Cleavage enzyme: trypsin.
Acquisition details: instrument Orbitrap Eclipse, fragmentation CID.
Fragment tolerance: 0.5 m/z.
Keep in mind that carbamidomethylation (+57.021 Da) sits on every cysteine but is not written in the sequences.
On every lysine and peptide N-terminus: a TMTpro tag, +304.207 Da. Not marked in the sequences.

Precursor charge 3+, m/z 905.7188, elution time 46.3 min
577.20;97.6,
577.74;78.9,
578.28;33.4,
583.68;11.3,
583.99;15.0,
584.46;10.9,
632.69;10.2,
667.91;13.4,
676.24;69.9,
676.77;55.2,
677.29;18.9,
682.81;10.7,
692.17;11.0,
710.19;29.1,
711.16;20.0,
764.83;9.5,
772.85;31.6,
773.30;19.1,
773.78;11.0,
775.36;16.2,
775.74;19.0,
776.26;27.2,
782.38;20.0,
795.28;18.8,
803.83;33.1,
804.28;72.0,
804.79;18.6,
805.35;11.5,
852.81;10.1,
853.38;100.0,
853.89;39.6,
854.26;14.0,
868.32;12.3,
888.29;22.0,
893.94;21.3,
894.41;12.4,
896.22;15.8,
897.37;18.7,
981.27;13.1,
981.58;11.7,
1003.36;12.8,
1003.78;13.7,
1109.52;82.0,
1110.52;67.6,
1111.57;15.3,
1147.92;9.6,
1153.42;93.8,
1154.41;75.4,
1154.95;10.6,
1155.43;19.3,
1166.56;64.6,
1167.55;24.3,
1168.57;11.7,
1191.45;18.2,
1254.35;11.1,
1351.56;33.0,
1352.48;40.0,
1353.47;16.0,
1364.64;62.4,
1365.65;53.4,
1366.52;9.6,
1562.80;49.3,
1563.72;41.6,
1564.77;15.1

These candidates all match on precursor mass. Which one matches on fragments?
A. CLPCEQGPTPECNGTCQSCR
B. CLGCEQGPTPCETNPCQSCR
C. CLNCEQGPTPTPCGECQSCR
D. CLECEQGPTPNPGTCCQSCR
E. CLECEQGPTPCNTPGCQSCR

Answer: C

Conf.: firm
Labelled peaks: y5+ at 710.19, y7+ at 896.22, y9+ at 1153.42, y9++ at 577.20, y10+ at 1254.35, y11+ at 1351.56, y11++ at 676.24, y13++ at 775.74, y14++ at 804.28, y15++ at 868.32, b5+ at 981.58, b6+ at 1109.52, b7+ at 1166.56, b9+ at 1364.64, b11+ at 1562.80, b11-H2O++ at 772.85, b15++ or y17-H2O++ at 1003.36, b6+ isotope at 1110.52, y9+ isotope at 1154.41, b7+ isotope at 1167.55, b9+ isotope at 1365.65, b11+ isotope at 1563.72